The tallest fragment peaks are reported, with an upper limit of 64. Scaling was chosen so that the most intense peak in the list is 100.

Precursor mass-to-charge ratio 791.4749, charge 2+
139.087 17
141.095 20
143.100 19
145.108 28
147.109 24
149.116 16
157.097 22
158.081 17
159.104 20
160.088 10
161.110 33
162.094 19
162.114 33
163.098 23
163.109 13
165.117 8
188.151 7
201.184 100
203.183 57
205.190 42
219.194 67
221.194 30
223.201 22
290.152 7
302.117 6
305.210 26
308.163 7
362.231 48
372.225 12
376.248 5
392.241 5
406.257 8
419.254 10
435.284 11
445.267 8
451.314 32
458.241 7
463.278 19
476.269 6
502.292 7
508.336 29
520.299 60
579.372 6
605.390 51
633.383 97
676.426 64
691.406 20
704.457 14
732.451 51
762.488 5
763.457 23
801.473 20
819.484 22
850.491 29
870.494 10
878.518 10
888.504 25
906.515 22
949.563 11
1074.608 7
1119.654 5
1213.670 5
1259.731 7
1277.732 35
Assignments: {"y1 +K[+304.2054]": 451.314, "y2 +G": 508.336, "y3 +A": 579.372, "y4 +P": 676.426, "y5 +S": 763.457, "y6 +S": 850.491, "y7 +V": 949.563, "y9 +GL": 1119.654, "b1 +[+304.2054]-G": 362.231, "b2 +T": 463.278, "b3 +G": 520.299, "b4 +L": 633.383, "b5 +V": 732.451, "b6 +S": 819.484, "b7 +S": 906.515, "b9 +PA": 1074.608, "b2-18": 445.267, "b3-18": 502.292, "b6-18": 801.473, "b7-18": 888.504, "a2": 435.284, "a4": 605.390, "a5": 704.457, "a7": 878.518, "cleaved tag": 305.210}
Candidates:
- [+304.2054]-GTGLVSSPAGK[+304.2054] 99%
Mass error: +0.3 ppm
Explained intensity: 47%
From protein: Small ribosomal subunit protein uS5 (PTTT1_LOCUS50395, A0A8J9TYP1)
Location: 186-196
Taxon: Phaeodactylum tricornutum
Precursor neutral mass: 1580.935 Da
Order taken from the database: none

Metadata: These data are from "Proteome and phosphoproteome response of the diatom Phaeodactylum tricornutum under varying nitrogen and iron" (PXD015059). Derived from Phaeodactylum tricornutum. Experimental condition: material: cells. Digestion protease: trypsin. The data come from LTQ Orbitrap Velos.